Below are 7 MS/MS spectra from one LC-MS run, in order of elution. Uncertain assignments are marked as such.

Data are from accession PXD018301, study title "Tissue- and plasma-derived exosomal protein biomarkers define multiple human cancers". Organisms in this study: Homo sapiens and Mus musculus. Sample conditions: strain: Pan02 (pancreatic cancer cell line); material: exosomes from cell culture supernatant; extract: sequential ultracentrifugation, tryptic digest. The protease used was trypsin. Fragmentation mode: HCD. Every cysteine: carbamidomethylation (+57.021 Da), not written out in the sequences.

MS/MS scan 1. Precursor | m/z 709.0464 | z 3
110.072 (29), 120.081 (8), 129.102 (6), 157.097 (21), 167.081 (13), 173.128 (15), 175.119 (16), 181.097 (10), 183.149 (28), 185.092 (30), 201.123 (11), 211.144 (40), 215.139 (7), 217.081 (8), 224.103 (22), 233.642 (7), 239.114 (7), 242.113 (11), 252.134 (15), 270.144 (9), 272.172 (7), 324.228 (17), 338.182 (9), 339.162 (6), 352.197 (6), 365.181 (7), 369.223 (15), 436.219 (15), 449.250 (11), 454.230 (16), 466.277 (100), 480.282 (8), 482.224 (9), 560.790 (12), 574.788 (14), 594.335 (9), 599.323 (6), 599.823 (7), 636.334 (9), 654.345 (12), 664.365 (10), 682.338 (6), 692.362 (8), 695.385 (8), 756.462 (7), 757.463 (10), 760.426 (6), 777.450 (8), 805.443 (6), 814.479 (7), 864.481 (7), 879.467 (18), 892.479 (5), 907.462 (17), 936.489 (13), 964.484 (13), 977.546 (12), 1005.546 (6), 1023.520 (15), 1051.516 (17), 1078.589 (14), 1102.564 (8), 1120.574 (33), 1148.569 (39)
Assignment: LSPSPTAPILPSGPS(fo)TQPPPR
Confidence: leaning
Close rivals: LSPSPTAPILPS(fo)GPSTQPPPR (doubtful)
Assigned peaks (first sequence):
173.128: a2
175.119: y1
201.123: b2
224.103: internal PSG-H2O
233.642: y4++
242.113: internal PSG
252.134: internal PTA-H2O
270.144: internal PTA
272.172: y2
324.228: internal PIL
352.197: y3-NH3
369.223: y3
449.250: y4-NH3
454.230: y8++
466.277: y4
480.282: internal PTAPI
574.788: y11++
594.335: y5
636.334: b7-H2O
654.345: b7
695.385: y6
864.481: b9
907.462: y8
964.484: y9
1051.516: y10
1148.569: y11

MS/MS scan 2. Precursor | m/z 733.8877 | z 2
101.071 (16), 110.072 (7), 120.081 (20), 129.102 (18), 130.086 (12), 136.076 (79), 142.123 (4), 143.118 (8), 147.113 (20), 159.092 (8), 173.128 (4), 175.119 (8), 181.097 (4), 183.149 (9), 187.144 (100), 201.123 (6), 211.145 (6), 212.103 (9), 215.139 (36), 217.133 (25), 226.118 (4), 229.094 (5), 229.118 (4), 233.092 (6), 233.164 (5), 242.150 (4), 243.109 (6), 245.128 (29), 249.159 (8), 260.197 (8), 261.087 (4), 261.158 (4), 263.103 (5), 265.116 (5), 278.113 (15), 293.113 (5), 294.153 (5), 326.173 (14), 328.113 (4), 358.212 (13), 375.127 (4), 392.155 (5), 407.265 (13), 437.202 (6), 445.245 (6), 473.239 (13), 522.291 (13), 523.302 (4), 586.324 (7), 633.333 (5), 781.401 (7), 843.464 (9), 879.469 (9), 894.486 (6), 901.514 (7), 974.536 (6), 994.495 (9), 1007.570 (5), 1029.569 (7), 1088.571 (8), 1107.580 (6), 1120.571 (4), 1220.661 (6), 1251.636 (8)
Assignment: TLYNNQPIDFLK selected as M+1
Confidence: fairly confident
Close rivals: n/a
Theoretical neutral mass: 1464.7613 Da | Matched intensity: 65%
Assigned peaks:
101.071: immonium Q
120.081: immonium F
129.102: y1-H2O
130.086: y1-NH3
136.076: immonium Y
147.113: y1
183.149: internal PI-CO
187.144: a2
201.123: internal ID-CO
211.145: internal PI
215.139: b2
226.118: internal QP
229.094: internal NN
229.118: internal ID
233.164: internal FL-CO
243.109: internal NQ
260.197: y2
261.158: internal FL
263.103: internal DF
278.113: internal YN
326.173: internal PID
392.155: internal YNN
407.265: y3
473.239: internal PIDF
522.291: y4
586.324: internal PIDFL
843.464: y7-NH3
974.536: y8
1088.571: y9
1251.636: y10

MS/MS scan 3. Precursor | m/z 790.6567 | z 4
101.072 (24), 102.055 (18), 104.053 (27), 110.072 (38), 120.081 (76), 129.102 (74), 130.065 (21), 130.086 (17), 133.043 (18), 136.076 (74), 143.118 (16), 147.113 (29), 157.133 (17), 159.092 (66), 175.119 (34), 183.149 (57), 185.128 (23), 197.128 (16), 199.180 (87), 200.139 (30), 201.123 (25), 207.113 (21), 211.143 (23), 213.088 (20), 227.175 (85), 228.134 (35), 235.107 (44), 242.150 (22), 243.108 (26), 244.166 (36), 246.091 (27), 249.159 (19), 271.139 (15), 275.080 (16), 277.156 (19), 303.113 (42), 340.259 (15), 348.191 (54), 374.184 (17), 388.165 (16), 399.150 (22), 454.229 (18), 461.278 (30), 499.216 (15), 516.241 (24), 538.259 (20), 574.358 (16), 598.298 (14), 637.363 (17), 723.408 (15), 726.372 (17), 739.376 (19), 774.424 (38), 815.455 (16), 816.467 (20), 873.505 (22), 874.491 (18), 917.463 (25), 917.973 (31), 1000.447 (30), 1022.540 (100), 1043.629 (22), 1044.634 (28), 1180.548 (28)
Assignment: SKGDQPLCNIPIENILAVERLEEESFR selected as M+3
Confidence: fairly confident
Close rivals: n/a
Theoretical neutral mass: 3155.5921 Da | Matched intensity: 23%
Assigned peaks:
101.072: immonium Q
102.055: immonium E
120.081: immonium F
133.043: immonium C(cam)
175.119: y1
499.216: b5-NH3
516.241: b5
538.259: y4
726.372: b7
739.376: y12++
917.463: y15++
917.973: y15++ isotope
1000.447: b9
1022.540: y17++

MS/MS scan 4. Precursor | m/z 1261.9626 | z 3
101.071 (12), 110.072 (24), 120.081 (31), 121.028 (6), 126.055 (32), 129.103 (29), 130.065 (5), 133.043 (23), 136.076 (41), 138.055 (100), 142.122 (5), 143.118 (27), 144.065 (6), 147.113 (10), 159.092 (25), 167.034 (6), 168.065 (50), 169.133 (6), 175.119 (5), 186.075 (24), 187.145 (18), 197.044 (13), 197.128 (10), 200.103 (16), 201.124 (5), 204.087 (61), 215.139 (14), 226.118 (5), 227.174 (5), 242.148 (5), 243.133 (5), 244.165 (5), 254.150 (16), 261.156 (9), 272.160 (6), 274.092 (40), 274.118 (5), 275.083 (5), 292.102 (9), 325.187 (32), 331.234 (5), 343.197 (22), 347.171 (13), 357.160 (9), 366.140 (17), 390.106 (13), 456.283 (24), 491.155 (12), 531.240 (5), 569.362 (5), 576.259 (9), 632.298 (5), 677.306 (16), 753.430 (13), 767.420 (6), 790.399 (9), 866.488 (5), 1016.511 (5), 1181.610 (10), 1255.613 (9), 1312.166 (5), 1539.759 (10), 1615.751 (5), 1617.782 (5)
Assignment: LTCNDTSAALLISHIVQSEIGDFDEALDREHLAK selected as M+2
Confidence: tentative
Close rivals: LTCNDTSAALLISHIVQ(deam)SEIGDFDEALDREHLAK selected as M+1 (doubtful)
Assigned peaks (first sequence):
101.071: immonium Q
110.072: immonium H
120.081: immonium F
129.103: y1-H2O
133.043: immonium C(cam)
147.113: y1
187.145: a2
197.128: b2-H2O
201.124: y2-NH3
215.139: b2
331.234: y3
347.171: a3
357.160: b3-H2O
753.430: y6
1181.610: y10
1255.613: p-NH3+++
1615.751: y14

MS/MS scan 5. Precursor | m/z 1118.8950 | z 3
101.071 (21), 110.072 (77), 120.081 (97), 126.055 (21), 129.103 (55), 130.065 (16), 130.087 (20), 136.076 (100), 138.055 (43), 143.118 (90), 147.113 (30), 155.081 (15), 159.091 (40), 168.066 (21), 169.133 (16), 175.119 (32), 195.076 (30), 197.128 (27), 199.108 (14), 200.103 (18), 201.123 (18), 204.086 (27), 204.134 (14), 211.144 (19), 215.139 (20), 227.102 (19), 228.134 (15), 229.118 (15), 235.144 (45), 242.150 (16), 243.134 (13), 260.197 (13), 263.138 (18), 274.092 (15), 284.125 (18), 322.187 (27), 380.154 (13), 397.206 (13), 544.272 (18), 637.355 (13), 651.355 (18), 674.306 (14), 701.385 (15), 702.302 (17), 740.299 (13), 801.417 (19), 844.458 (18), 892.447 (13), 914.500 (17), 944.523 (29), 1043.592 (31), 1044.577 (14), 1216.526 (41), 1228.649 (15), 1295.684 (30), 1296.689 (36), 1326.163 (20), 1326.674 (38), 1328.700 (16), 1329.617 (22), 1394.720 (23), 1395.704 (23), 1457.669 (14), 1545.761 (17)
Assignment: YVGNMHGNEVLGRELLLQLSEFLCEEFR selected as M+2
Confidence: leaning
Close rivals: YVGNMHGN(deam)EVLGRELLLQLSEFLCEEFR selected as M+1 (doubtful)
Assigned peaks (first sequence):
101.071: immonium Q
110.072: immonium H
120.081: immonium F
136.076: immonium Y
175.119: y1
235.144: a2
263.138: b2
322.187: y2
674.306: a6
702.302: b6
740.299: y5
1216.526: y9
1326.163: y22++
1326.674: y22++ isotope
1329.617: y10
1394.720: y23++
1457.669: y11
1545.761: y26++

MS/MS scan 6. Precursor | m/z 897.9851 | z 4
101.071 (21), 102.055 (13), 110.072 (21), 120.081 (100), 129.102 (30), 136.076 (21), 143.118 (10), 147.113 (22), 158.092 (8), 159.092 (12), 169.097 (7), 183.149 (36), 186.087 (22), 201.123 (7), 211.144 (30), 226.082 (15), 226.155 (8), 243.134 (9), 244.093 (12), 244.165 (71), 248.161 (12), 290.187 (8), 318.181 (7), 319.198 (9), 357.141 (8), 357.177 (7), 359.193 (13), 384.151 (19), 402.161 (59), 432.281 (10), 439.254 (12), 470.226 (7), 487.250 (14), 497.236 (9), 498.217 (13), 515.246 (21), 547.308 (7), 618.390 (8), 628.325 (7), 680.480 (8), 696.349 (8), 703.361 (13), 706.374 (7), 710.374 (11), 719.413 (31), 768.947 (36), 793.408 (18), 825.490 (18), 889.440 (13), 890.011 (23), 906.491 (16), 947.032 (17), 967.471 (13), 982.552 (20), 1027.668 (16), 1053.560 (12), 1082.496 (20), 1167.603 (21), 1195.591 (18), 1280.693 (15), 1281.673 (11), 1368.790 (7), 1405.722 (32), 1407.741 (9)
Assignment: RLLALIYLAHASDVLENAFAPLLDEQYDLATK selected as M+2
Confidence: confident
Close rivals: n/a
Theoretical neutral mass: 3585.9083 Da | Matched intensity: 62%
Assigned peaks:
101.071: immonium Q
102.055: immonium E
110.072: immonium H
120.081: immonium F
129.102: y1-H2O
136.076: immonium Y
147.113: y1
158.092: internal NA-CO
169.097: internal AP
183.149: internal PL-CO
186.087: internal NA
211.144: internal PL
226.082: internal EN-H2O
243.134: internal LE
244.093: internal EN
248.161: y2
319.198: y3
357.177: internal LEN
432.281: y4
439.254: internal PLLD
547.308: y5
618.390: b11++
680.480: b6
703.361: y12++
710.374: y6
719.413: b13++
768.947: b14++
825.490: b15++
890.011: b16++
947.032: b17++
967.471: y8
982.552: b18++
1027.668: b9
1082.496: y9
1195.591: y10
1405.722: y12

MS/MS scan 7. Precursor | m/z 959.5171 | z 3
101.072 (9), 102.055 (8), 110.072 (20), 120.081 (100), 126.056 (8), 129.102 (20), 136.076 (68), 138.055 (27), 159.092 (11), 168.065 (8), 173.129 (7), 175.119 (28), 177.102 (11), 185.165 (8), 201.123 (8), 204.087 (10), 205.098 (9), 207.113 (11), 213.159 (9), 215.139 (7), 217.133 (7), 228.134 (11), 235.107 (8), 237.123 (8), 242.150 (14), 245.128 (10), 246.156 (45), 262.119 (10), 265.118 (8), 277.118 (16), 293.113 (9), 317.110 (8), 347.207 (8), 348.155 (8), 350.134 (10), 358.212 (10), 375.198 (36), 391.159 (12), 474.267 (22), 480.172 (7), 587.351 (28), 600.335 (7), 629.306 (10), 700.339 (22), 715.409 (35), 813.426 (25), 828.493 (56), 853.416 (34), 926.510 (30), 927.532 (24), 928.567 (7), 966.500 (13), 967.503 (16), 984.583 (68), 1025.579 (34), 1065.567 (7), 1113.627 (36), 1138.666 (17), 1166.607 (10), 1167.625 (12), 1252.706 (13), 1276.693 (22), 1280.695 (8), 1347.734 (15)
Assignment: TYNIHALLVIGGFEAYEGVLQLVEAR selected as M+1
Confidence: confident
Close rivals: n/a
Theoretical neutral mass: 2874.5280 Da | Matched intensity: 76%
Assigned peaks:
101.072: immonium Q
102.055: immonium E
110.072: immonium H
120.081: immonium F
136.076: immonium Y
175.119: y1
177.102: internal GF-CO
185.165: internal LV-CO
205.098: internal GF
207.113: internal AY-CO
213.159: internal LV
228.134: internal NI
235.107: internal AY
237.123: a2
242.150: internal LQ
246.156: y2
262.119: internal GGF
265.118: b2
277.118: internal FE
293.113: internal YE
348.155: internal FEA
350.134: internal YEG
358.212: y6++
375.198: y3
391.159: internal GGFE
474.267: y4
587.351: y5
629.306: b5
700.339: b6
715.409: y6
813.426: b7
828.493: y7
926.510: b8
984.583: y9
1025.579: b9
1113.627: y10
1138.666: b10
1252.706: b12
1276.693: y11
1347.734: y12